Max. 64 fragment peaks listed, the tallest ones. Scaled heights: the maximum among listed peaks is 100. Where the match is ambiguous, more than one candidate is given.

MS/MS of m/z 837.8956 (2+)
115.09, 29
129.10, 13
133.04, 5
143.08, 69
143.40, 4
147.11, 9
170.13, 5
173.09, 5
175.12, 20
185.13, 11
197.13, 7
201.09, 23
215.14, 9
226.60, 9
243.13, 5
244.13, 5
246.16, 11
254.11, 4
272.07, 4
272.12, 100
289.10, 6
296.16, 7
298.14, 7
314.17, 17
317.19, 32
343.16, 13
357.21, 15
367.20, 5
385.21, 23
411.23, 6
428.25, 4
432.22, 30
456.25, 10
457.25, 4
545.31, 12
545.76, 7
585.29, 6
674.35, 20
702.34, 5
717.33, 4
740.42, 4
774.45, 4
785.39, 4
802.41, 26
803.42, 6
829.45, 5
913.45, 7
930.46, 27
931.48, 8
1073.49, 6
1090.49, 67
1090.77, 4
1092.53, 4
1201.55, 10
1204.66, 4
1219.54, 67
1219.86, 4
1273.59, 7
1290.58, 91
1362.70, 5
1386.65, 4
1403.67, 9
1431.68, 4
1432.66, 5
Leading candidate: AAEIAEC[Carbamidomethyl]QQEIDAAR [almost certain, 99%]
Modifications: carbamidomethylation on C7
Monoisotopic mass: 1673.7679 Da
Precursor error: +5.2 ppm
Share of listed intensity explained: 84%
Cleavages seen: 13 of 14
Neutral mass: 1673.777 Da
Fragment annotation:
mz,ion
272.12,b3
1290.58,y11
143.08,b2
1219.54,y10
1090.49,y9
317.19,y3
432.22,y4
115.09,a2
930.46,y8
802.41,y7
201.09,internal AE
385.21,b4
175.12,y1
674.35,y6
314.17,internal AEI
357.21,a4
545.31,y5
246.16,y2
185.13,internal IA
1201.55,y10-H2O
456.25,b5
215.14,internal EI-CO
1403.67,y12
296.16,internal AEI-H2O
545.76,y9++
913.45,y8-NH3
1073.49,y9-NH3
289.10,internal C[Carbamidomethyl]Q
585.29,b6
702.34,y12++
244.13,a3
133.04,imm. C(cam)
243.13,internal EI
173.09,internal AE-CO
367.20,b4-H2O
254.11,b3-H2O
785.39,y7-NH3
1386.65,y12-NH3
428.25,a5

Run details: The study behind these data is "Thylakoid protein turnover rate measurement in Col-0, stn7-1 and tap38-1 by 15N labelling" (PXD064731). Source organism: Arabidopsis thaliana. Sample conditions: strain: Col-0; genotype: wild type; treatment: 15N metabolic labelling. Proteolytic enzyme: trypsin. Acquired on Orbitrap Exploris 240 with HCD.